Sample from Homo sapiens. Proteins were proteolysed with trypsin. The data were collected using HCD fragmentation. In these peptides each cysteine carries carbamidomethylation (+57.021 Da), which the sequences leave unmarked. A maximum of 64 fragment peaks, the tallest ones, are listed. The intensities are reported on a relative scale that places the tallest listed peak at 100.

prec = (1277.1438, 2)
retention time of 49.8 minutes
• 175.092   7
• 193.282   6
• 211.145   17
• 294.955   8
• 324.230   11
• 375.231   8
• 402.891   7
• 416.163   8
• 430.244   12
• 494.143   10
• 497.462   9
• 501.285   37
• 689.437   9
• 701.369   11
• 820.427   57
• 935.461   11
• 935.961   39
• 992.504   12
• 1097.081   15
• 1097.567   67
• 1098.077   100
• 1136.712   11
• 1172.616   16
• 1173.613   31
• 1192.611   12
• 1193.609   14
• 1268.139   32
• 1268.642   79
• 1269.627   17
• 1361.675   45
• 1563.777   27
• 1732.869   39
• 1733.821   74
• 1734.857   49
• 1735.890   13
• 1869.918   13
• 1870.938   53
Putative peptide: SNSAPLIHGLSDTSPVFQ[Deamidated]AEAPSAR
How sure: 85%
Alternatives: none close
Modifications: deamidation on Q18; Chemical formula: C110H173N31O39; Calculated monoisotopic mass: 2552.2507 Da; Precursor mass error: +8.8 ppm; Bonds covered: 10 of 24; Protein's organism: Homo sapiens; Residues whose order the peaks leave open: S1-A4, P5-L6, G9-L10, S11-D12, T13-S14, P15-Q18, A19-E20, P22-R25
Interpreted peaks: y21^2 iso1 1098.08, p-NH3^2 1268.64, y17 1733.82, y21^2 1097.57, b8 820.43, y18 1870.94, y13 1361.68, y18^2 935.96, y5 501.29, p-H2O^2 1268.14, y11 1173.61, y15 1563.78, int(PL) 211.15, b12 iso1 1193.61, y19^2 992.50, y4 430.24, b12 1192.61, int(PLI) 324.23, y7 701.37